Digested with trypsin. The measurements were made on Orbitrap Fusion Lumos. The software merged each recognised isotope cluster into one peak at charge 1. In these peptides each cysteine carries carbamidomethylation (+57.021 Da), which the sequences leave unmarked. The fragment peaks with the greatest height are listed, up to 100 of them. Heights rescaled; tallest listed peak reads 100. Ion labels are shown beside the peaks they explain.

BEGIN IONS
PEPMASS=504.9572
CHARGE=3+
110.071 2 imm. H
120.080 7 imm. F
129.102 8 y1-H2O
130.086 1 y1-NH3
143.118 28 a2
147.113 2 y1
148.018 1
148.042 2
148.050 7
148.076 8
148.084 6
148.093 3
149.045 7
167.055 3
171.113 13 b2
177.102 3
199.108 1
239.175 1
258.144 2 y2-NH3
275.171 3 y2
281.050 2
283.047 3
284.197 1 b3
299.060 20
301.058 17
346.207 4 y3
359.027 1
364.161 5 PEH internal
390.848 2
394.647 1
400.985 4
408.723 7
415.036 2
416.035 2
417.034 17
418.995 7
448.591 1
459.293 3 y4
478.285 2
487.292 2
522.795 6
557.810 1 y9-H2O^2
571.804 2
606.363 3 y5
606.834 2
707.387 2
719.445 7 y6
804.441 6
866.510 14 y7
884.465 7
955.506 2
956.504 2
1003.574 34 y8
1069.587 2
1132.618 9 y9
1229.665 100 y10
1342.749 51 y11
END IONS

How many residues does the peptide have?
Residues: 13.

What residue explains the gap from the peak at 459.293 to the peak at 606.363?
The gap amounts to 147.070; the matching residue is phenylalanine (F) at residue mass 147.068.

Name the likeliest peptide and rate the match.
GLLPEHFLFLAQK, high, 99%

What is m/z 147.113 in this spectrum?
The peak at m/z 147.113 comes from y1, that is, the last residue (K), charge 1+.

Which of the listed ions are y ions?
y1, y2, y3, y4, y5, y6, y7, y8, y9, y10 and y11.

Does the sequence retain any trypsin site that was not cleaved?
Zero missed sites.